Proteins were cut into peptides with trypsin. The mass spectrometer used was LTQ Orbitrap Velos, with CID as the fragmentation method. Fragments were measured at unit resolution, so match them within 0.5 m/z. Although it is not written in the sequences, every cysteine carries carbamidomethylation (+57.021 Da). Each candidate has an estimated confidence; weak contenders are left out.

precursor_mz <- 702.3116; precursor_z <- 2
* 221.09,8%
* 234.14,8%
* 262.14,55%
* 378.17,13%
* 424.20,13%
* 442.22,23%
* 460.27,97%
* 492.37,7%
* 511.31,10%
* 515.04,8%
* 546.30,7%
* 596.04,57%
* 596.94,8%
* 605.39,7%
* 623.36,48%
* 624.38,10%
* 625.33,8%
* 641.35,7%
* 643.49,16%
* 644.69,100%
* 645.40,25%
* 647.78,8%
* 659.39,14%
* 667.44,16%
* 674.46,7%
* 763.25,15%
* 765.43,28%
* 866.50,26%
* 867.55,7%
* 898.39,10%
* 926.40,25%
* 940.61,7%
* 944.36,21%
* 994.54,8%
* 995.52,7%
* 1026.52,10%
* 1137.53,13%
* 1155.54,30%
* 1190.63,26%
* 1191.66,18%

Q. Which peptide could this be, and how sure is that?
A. TFT(+27.99)CTAAYPESK [fairly confident, 85%]

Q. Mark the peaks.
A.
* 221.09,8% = a2
* 234.14,8% = y2
* 262.14,55% = unknown
* 378.17,13% = b3
* 424.20,13% = unknown
* 442.22,23% = y4-H2O
* 460.27,97% = y4
* 492.37,7% = unknown
* 511.31,10% = unknown
* 515.04,8% = unknown
* 546.30,7% = unknown
* 596.04,57% = unknown
* 596.94,8% = unknown
* 605.39,7% = y5-H2O
* 623.36,48% = y5
* 624.38,10% = y5 M+1
* 625.33,8% = unknown
* 641.35,7% = unknown
* 643.49,16% = unknown
* 644.69,100% = unknown
* 645.40,25% = unknown
* 647.78,8% = unknown
* 659.39,14% = unknown
* 667.44,16% = unknown
* 674.46,7% = unknown
* 763.25,15% = unknown
* 765.43,28% = y7
* 866.50,26% = y8
* 867.55,7% = y8 M+1
* 898.39,10% = unknown
* 926.40,25% = b8-H2O
* 940.61,7% = unknown
* 944.36,21% = b8
* 994.54,8% = unknown
* 995.52,7% = unknown
* 1026.52,10% = y9
* 1137.53,13% = y10-H2O
* 1155.54,30% = y10
* 1190.63,26% = unknown
* 1191.66,18% = unknown

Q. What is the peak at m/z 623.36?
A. m/z 623.36 is due to y5, that is, the last 5 residues (YPESK), charge 1+.

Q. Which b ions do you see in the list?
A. b3 and b8.

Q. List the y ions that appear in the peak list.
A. y2, y4, y5, y7, y8, y9 and y10.